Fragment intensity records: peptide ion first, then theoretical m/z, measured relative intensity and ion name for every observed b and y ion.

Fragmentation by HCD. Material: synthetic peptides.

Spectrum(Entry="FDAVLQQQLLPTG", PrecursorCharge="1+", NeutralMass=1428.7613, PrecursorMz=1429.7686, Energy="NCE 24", mass=np.array([433.208, 546.292, 628.366, 674.351, 756.425, 802.409, 884.484, 930.468, 1043.552, 1156.636, 1253.689, 1354.737]), int=np.array([1.0, 2.0, 2.0, 5.0, 3.0, 8.0, 1.0, 13.0, 48.0, 100.0, 2.0, 3.0]), ann=["b4", "b5", "y6", "b6", "y7", "b7", "y8", "b8", "b9", "b10", "b11", "b12"])

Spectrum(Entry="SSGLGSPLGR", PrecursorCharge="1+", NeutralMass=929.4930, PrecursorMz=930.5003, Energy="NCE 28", mass=np.array([175.119, 232.093, 232.140, 442.277, 489.230, 529.309, 586.331, 699.367]), int=np.array([100.0, 8.1, 24.3, 78.4, 32.4, 24.3, 13.5, 29.7]), ann=["y1", "b3", "y2", "y4", "b6", "y5", "y6", "b8"])

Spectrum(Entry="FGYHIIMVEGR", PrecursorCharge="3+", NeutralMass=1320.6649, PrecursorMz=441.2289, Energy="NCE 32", mass=np.array([175.119, 205.097, 230.629, 232.140, 253.113, 309.655, 361.183, 368.160, 460.251, 477.763, 505.219, 574.284, 587.805, 591.292, 618.303, 704.376, 731.388, 817.460, 862.428, 954.519]), int=np.array([21.0, 5.0, 3.0, 57.0, 3.0, 4.0, 67.0, 2.0, 78.0, 19.0, 43.0, 5.0, 12.0, 100.0, 42.0, 86.0, 23.0, 46.0, 8.0, 3.0]), ann=["y1", "b2", "y4^2", "y2", "b4^2", "b5^2", "y3", "b3", "y4", "y8^2", "b4", "b10^2", "y10^2", "y5", "b5", "y6", "b6", "y7", "b7", "y8"])

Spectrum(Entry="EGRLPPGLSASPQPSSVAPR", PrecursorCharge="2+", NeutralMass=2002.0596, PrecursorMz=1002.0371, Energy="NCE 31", mass=np.array([175.119, 272.172, 343.172, 343.209, 456.257, 713.394, 774.412, 820.468, 937.516, 938.505, 978.537, 1025.537, 1065.569, 1096.575, 1183.607, 1290.680, 1296.691, 1353.712, 1450.765, 1547.818, 1660.865, 1731.902]), int=np.array([18.9, 18.9, 51.4, 5.4, 48.7, 10.8, 97.3, 5.4, 100.0, 21.6, 5.4, 13.5, 16.2, 8.1, 10.8, 18.9, 5.4, 5.4, 18.9, 62.2, 18.9, 16.2]), ann=["y1", "y2", "b3", "y3", "b4", "y7", "y16^2", "b8", "y19^2", "y9", "b10", "y10", "b11", "y11", "y12", "b13", "y13", "y14", "y15", "y16", "b17", "b18"])

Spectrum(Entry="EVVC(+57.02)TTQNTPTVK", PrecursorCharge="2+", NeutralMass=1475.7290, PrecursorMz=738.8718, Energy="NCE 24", mass=np.array([147.113, 229.118, 246.181, 328.187, 347.229, 444.282, 444.743, 488.217, 495.267, 545.329, 575.282, 589.265, 624.816, 659.372, 674.350, 690.313, 787.431, 818.371, 888.479, 932.414, 989.526, 1033.462, 1149.557, 1248.625, 1330.631]), int=np.array([25.0, 98.0, 8.0, 37.0, 6.0, 94.0, 2.0, 15.0, 2.0, 25.0, 72.0, 8.0, 100.0, 33.0, 2.0, 2.0, 32.0, 5.0, 60.0, 3.0, 85.0, 14.0, 99.0, 34.0, 2.0]), ann=["y1", "b2", "y2", "b3", "y3", "y4", "y8^2", "b4", "y9^2", "y5", "y10^2", "b5", "y11^2", "y6", "y12^2", "b6", "y7", "b7", "y8", "b8", "y9", "b9", "y10", "y11", "b12"])

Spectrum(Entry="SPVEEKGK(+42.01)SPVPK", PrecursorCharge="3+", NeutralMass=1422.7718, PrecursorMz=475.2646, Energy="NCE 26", mass=np.array([147.113, 185.092, 244.166, 284.160, 413.203, 440.287, 441.774, 449.237, 492.753, 506.295, 527.319, 541.280, 570.817, 590.814, 620.351, 668.877, 754.446, 882.541, 897.468, 984.500]), int=np.array([4.4, 22.1, 42.6, 8.8, 2.9, 1.5, 5.9, 2.9, 2.9, 17.6, 5.9, 4.4, 51.5, 7.3, 100.0, 17.6, 8.8, 1.5, 4.4, 2.9]), ann=["y1", "b2", "y2", "b3", "b4", "y4", "y8^2", "b8^2", "b9^2", "y9^2", "y5", "b10^2", "y10^2", "b11^2", "y11^2", "y12^2", "y7", "y8", "b8", "b9"])

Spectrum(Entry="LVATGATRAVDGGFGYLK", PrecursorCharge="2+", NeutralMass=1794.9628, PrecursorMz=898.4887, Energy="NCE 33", mass=np.array([147.113, 213.160, 260.197, 284.197, 385.245, 423.260, 480.282, 585.317, 627.350, 658.852, 684.372, 687.362, 706.370, 741.393, 756.894, 768.894, 770.452, 792.412, 841.489, 841.947, 856.420, 940.557, 955.488, 1026.526, 1055.584, 1112.606, 1169.627, 1283.674, 1316.696, 1354.711, 1373.717, 1411.733, 1512.781, 1536.781, 1583.818, 1649.865]), int=np.array([57.0, 51.0, 64.0, 13.0, 7.0, 16.0, 22.0, 5.0, 9.0, 2.0, 3.0, 11.0, 2.0, 60.0, 11.0, 2.0, 11.0, 33.0, 6.0, 15.0, 14.0, 22.0, 5.0, 7.0, 100.0, 7.0, 19.0, 7.0, 15.0, 3.0, 54.0, 11.0, 9.0, 36.0, 14.0, 12.0]), ann=["y1", "b2", "y2", "b3", "b4", "y3", "y4", "b13^2", "y5", "b14^2", "y6", "b15^2", "y14^2", "y7", "y15^2", "b16^2", "b8", "y16^2", "b9", "y17^2", "y8", "b10", "y9", "y10", "b11", "b12", "b13", "y12", "b14", "y13", "b15", "y14", "y15", "b16", "y16", "b17"])

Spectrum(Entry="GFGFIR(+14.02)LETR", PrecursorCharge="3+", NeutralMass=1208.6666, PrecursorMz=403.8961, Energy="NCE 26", mass=np.array([175.119, 205.097, 276.167, 401.251, 474.785, 503.296, 518.293]), int=np.array([1.0, 5.0, 8.0, 4.0, 7.0, 100.0, 1.0]), ann=["y1", "b2", "y2", "y6^2", "y7^2", "y8^2", "y4"])

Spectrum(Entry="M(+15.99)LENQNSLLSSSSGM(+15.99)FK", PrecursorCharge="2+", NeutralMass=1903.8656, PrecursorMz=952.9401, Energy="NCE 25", mass=np.array([147.113, 261.127, 294.181, 390.169, 441.217, 498.238, 504.212, 585.270, 632.271, 672.302, 746.314, 758.359, 759.334, 822.880, 833.346, 846.366, 879.422, 946.430, 959.450, 1059.514, 1072.534, 1146.546, 1159.566, 1233.578, 1273.609, 1320.610, 1401.668, 1515.711, 1611.699, 1644.753]), int=np.array([5.0, 37.0, 10.0, 31.0, 4.0, 14.0, 13.0, 15.0, 22.0, 22.0, 12.0, 4.0, 36.0, 6.0, 9.0, 100.0, 2.0, 11.0, 63.0, 15.0, 24.0, 5.0, 32.0, 2.0, 36.0, 1.0, 14.0, 26.0, 1.0, 11.0]), ann=["y1", "b2", "y2", "b3", "y3", "y4", "b4", "y5", "b5", "y6", "b6", "y14^2", "y7", "y15^2", "b7", "y8", "y16^2", "b8", "y9", "b9", "y10", "b10", "y11", "b11", "y12", "b12", "y13", "y14", "b15", "y15"])

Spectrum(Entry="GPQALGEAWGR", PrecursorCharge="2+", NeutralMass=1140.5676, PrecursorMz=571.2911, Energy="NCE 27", mass=np.array([155.081, 175.119, 232.140, 283.140, 354.177, 418.220, 467.261, 489.257, 494.254, 524.283, 542.780, 618.299, 653.325, 675.321, 724.362, 788.405, 859.442, 910.442, 987.501]), int=np.array([8.0, 2.0, 7.0, 15.0, 28.0, 8.0, 22.0, 14.0, 2.0, 3.0, 10.0, 11.0, 2.0, 100.0, 2.0, 48.0, 46.0, 1.0, 14.0]), ann=["b2", "y1", "y2", "b3", "b4", "y3", "b5", "y4", "y9^2", "b6", "y10^2", "y5", "b7", "y6", "b8", "y7", "y8", "b9", "y9"])

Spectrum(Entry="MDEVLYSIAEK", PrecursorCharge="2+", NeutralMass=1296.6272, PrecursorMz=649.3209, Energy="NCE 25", mass=np.array([147.113, 247.075, 276.155, 347.193, 376.117, 412.232, 460.277, 475.186, 526.287, 547.309, 588.270, 710.372, 751.333, 823.456, 922.524, 1051.567, 1166.594]), int=np.array([10.0, 47.0, 4.0, 12.0, 63.0, 1.0, 6.0, 32.0, 1.0, 30.0, 10.0, 78.0, 3.0, 100.0, 38.0, 33.0, 29.0]), ann=["y1", "b2", "y2", "y3", "b3", "y7^2", "y4", "b4", "y9^2", "y5", "b5", "y6", "b6", "y7", "y8", "y9", "y10"])

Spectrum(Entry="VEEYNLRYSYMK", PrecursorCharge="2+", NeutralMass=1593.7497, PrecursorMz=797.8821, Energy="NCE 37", mass=np.array([147.113, 229.118, 278.153, 358.161, 441.217, 528.249, 619.305, 659.309, 683.827, 691.312, 748.351, 847.413, 904.452, 960.497, 1067.516, 1074.540, 1154.548, 1237.603, 1317.611, 1366.646, 1495.689]), int=np.array([66.0, 100.0, 42.0, 29.0, 10.0, 9.0, 8.0, 5.0, 5.0, 14.0, 10.0, 15.0, 21.0, 24.0, 5.0, 45.0, 25.0, 47.0, 20.0, 49.0, 22.0]), ann=["y1", "b2", "y2", "b3", "y3", "y4", "y9^2", "b10^2", "y10^2", "y5", "b6", "y6", "b7", "y7", "b8", "y8", "b9", "y9", "b10", "y10", "y11"])

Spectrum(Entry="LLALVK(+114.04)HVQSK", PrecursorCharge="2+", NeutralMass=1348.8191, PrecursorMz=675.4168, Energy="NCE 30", mass=np.array([147.113, 227.175, 234.145, 298.213, 362.203, 411.297, 420.738, 461.272, 470.272, 510.365, 526.814, 562.333, 598.331, 602.364, 618.875, 752.503, 840.469, 889.562, 939.537, 988.630, 1052.621, 1116.689, 1123.658, 1203.721]), int=np.array([8.0, 45.0, 30.0, 58.0, 19.0, 18.0, 5.0, 17.0, 11.0, 10.0, 40.0, 100.0, 38.0, 4.0, 43.0, 10.0, 71.0, 10.0, 62.0, 16.0, 31.0, 18.0, 53.0, 4.0]), ann=["y1", "b2", "y2", "b3", "y3", "b4", "y6^2", "y4", "y7^2", "b5", "y8^2", "y9^2", "y5", "b10^2", "y10^2", "b6", "y6", "b7", "y7", "b8", "y8", "b9", "y9", "b10"])

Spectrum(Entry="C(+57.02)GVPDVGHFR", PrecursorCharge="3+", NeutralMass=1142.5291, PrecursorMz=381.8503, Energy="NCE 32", mass=np.array([175.119, 218.059, 230.127, 258.638, 308.172, 317.128, 322.187, 365.685, 414.212, 459.246, 516.268, 529.208, 615.336, 730.363, 827.416]), int=np.array([35.0, 54.0, 31.0, 25.0, 18.0, 50.0, 37.0, 12.0, 67.0, 26.0, 100.0, 3.0, 80.0, 78.0, 23.0]), ann=["y1", "b2", "y3^2", "y4^2", "y5^2", "b3", "y2", "y6^2", "y7^2", "y3", "y4", "b5", "y5", "y6", "y7"])